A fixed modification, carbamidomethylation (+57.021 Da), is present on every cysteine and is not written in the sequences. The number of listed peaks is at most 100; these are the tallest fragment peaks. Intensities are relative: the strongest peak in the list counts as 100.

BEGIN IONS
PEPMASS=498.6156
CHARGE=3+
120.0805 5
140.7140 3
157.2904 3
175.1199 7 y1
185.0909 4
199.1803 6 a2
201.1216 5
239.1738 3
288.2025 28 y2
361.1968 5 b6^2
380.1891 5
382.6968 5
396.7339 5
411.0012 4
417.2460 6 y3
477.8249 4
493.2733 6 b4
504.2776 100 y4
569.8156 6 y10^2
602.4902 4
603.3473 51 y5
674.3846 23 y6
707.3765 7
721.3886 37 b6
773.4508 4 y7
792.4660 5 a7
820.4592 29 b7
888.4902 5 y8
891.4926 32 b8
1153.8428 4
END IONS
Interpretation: LLEHLDVAVSEIR (prob. 0.99)
Modifications: none
Chemical formula: C66H112N18O21
Monoisotopic mass: 1492.8249 Da
Mass error: +0.0 ppm
Cleavages seen: 10 of 12
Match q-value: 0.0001
Neutral mass: 1492.825 Da

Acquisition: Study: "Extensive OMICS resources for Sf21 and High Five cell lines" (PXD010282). The study covers Spodoptera frugiperda and Trichoplusia ni. Experimental condition: strain: High Five; material: cells; extract: tryptic peptides, high pH reversed-phase prefractionated; method: MaxQuant Andromeda peak list, HCD FTMS. Proteolysis was carried out with trypsin. Note that fragments of known charge are reported as if singly charged.